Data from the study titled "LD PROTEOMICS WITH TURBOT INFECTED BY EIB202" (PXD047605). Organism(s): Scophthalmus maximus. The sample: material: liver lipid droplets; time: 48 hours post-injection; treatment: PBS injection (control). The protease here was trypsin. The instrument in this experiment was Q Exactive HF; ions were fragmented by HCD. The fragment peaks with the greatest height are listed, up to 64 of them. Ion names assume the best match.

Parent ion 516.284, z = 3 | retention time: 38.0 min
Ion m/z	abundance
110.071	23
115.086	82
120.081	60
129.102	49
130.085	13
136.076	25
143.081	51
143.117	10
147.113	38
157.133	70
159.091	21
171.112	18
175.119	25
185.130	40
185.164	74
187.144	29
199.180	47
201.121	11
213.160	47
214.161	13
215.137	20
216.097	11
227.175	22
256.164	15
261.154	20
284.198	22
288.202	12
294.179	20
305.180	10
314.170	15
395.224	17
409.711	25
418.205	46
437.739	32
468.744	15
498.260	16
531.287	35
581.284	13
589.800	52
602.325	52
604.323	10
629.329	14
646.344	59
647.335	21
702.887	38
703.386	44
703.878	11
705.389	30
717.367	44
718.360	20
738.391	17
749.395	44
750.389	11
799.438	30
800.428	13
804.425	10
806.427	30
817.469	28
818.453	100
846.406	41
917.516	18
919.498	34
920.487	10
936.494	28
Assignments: 147.113 y_1; 294.179 y_2; 395.224 y_3; 799.438 y_6; 936.494 y_7; 468.744 y_7++; 589.800 y_9++; 646.344 y_10++; 702.887 y_11++; 738.391 y_12++; 143.081 b_2; 256.164 b_3; 129.102 y_1-H2O; 130.085 y_1-NH3; 581.284 y_9-NH3++; 115.086 a_2; 110.071 Imm-H; 120.081 Imm-F; 136.076 Imm-Y; 703.386 y_11++ isotope
Peptide matches: {"AALLNQHYQITFK": 0.99}
Modified residues: none | Elemental formula: C72H111N19O19 | Share of listed intensity explained: 36% | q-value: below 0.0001 | Order not fixed by the main ion series: N5-Q6, Y8-I10
Another precursor seems to contribute: ALEWLGADR (2+), giving 175.119 y_1; 185.130 b_2; 314.170 b_3; 418.205 y_4; 531.287 y_5; 717.367 y_6; 846.406 y_7